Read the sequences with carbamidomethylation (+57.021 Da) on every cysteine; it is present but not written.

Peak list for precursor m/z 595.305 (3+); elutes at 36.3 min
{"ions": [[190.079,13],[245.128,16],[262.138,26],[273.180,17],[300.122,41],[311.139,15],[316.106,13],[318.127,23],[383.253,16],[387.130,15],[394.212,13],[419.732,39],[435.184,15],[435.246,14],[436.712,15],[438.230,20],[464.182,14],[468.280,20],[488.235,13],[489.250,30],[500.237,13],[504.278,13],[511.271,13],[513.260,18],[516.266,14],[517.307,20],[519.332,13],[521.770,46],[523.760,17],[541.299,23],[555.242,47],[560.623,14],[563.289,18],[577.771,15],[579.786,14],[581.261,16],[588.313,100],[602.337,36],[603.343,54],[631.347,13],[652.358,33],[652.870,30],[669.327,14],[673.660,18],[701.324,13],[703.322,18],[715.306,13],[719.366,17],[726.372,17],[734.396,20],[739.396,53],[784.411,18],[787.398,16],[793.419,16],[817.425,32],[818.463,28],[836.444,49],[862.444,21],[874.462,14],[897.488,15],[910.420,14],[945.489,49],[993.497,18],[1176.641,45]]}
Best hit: SETYKPLEPHLWQR
Est. probability: 99%
Mods: none; Calculated mass: 1782.9053 Da; Protein match: Sterile alpha motif domain-containing protein 9-like (SAMD9L, Q8IVG5); Location: 506-519; Organism: Homo sapiens
Ion assignments: 489.250 (y3+) | 245.128 (y3++) | 602.337 (y4+) | 739.396 (y5+) | 836.444 (y6+) | 588.313 (y9++) | 652.358 (y10++) | 784.411 (y12++) | 318.127 (b3+)

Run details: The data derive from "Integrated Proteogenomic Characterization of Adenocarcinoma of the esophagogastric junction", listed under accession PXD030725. The sample material stems from Homo sapiens. Experimental condition: material: esophagogastric junction tissue. Proteins were digested with trypsin. Acquisition instrument: autoflex.